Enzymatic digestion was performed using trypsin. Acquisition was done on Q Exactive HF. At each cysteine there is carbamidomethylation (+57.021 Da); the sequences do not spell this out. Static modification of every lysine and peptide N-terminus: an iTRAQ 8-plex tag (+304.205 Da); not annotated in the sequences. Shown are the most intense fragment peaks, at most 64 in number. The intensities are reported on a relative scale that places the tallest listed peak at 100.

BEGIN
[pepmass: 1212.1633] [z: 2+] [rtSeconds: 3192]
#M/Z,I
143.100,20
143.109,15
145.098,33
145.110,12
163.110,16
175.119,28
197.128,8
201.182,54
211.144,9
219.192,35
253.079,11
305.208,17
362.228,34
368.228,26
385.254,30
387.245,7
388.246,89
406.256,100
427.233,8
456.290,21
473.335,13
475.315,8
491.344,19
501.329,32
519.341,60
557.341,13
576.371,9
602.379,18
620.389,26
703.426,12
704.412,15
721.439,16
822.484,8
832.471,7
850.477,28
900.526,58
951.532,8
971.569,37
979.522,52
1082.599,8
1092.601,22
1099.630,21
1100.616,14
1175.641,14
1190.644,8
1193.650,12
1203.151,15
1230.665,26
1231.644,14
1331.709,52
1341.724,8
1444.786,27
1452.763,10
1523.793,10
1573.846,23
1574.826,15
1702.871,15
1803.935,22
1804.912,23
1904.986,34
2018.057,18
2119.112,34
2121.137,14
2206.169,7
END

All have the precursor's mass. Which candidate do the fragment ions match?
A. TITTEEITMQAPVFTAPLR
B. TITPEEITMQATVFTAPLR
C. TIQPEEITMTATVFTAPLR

A, which is TITTEEITMQAPVFTAPLR. Totals of matched b and y ions: 26 for A, 11 for B and 9 for C.

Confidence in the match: firm
Annotated peaks: [(175.119, "y1"), (197.128, "internal PV"), (211.144, "internal PL"), (368.228, "y3-NH3"), (385.254, "y3"), (406.256, "b1"), (456.290, "y4"), (491.344, "a2"), (501.329, "b2-H2O"), (519.341, "b2"), (557.341, "y5"), (602.379, "b3-H2O"), (620.389, "b3"), (703.426, "b4-H2O"), (704.412, "y6"), (721.439, "b4"), (822.484, "a5"), (832.471, "b5-H2O"), (850.477, "b5"), (900.526, "y8"), (951.532, "a6"), (971.569, "y9"), (979.522, "b6"), (1082.599, "y10-NH3"), (1092.601, "b7"), (1099.630, "y10"), (1175.641, "b8-H2O"), (1193.650, "b8"), (1203.151, "parent-H2O²⁺"), (1230.665, "y11"), (1331.709, "y12"), (1444.786, "y13"), (1452.763, "b10"), (1523.793, "b11"), (1573.846, "y14"), (1702.871, "y15"), (1803.935, "y16"), (1904.986, "y17"), (2018.057, "y18"), (2119.112, "b17-NH3")]